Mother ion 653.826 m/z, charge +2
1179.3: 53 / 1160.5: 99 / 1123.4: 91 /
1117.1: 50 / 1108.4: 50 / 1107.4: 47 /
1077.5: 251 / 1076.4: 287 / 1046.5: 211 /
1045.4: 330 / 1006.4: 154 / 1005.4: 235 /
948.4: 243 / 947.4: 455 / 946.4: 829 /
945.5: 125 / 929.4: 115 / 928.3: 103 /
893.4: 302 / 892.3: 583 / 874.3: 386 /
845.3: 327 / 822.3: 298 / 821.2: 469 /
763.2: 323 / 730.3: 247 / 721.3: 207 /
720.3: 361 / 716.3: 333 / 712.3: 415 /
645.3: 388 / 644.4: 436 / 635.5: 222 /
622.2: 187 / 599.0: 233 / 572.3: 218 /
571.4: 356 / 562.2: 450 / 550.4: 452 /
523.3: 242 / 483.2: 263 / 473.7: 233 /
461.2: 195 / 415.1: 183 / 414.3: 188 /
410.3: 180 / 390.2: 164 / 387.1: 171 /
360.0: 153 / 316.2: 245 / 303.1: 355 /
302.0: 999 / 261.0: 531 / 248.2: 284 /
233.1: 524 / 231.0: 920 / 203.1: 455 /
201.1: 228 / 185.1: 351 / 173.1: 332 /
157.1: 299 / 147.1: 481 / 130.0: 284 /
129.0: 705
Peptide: TEALATSATADAGK
How sure: very high
Other candidates: n/a
Matched intensity: 41%
Bonds covered: 9 of 13
Protein match: Spats2-prov protein (spats2.L, Q6DD76)
Protein positions: 98-111
Species: Xenopus laevis
Residues the ladder does not order: T1-E2, S7-A8, D11-G13
Interpreted peaks:
ion	m/z
y1-H2O	129.0
y1	147.1
a2	203.1
b2	231.0
b3	302.0
a4	387.1
y4	390.2
b4	415.1
y5	461.2
y6	562.2
prec-H2O++	644.4
y8	720.3
y8 iso1	721.3
y9	821.2
y9 iso1	822.3
y10	892.3
y10 iso1	893.4
y11	1005.4
y11 iso1	1006.4
y12	1076.4
b13	1160.5

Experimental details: The sample derives from Xenopus laevis. Sample details: material: egg extract; extract: biotinylated H3.3 N-terminal tail peptide pull-down, streptavidin beads. Digestion enzyme: trypsin. Acquisition details: instrument Orbitrap Fusion, fragmentation HCD. Fragment tolerance: 0.5 m/z.